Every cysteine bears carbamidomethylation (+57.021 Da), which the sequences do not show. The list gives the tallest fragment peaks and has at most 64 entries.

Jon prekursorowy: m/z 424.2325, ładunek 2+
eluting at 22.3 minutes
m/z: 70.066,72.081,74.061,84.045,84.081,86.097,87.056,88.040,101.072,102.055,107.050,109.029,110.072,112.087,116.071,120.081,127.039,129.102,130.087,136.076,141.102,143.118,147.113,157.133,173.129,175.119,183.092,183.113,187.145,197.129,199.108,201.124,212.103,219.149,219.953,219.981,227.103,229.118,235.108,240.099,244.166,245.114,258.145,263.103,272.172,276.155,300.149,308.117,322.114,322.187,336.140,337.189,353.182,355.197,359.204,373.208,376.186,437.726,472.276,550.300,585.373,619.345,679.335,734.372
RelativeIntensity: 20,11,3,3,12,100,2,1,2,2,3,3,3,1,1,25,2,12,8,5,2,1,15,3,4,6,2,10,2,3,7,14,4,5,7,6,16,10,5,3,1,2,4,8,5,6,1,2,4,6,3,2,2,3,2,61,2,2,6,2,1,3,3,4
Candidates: {"LDFVPEK": 0.99}
Modified residues: none | Elemental formula: C40H62N8O12 | Calculated monoisotopic mass: 846.4487 Da | Precursor mass error: +2.0 ppm | Intensity explained: 76% | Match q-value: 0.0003 | Neutral mass: 846.450 Da | Order taken from the database: none
Fragment assignments:
imm. P	70.066
imm. V	72.081
imm. E-H2O	84.045
imm. K-NH3	84.081
imm. L/I	86.097
imm. D	88.040
imm. E	102.055
imm. F	120.081
y1-H2O	129.102
y1-NH3	130.087
y1	147.113
int(VP)	197.129
int(PE-CO)	199.108
a2	201.124
int(PE)	227.103
b2	229.118
int(DF-CO)	235.108
y2-H2O	258.145
int(DF)	263.103
y2	276.155
y3-H2O	355.197
y3	373.208
b3	376.186
y4	472.276
y5	619.345
y6	734.372

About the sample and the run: The origin of the sample is Plasmodium falciparum 3D7. Digestion of the proteins employed trypsin. The fragmentation method was HCD, and the measurements were made on Q Exactive HF.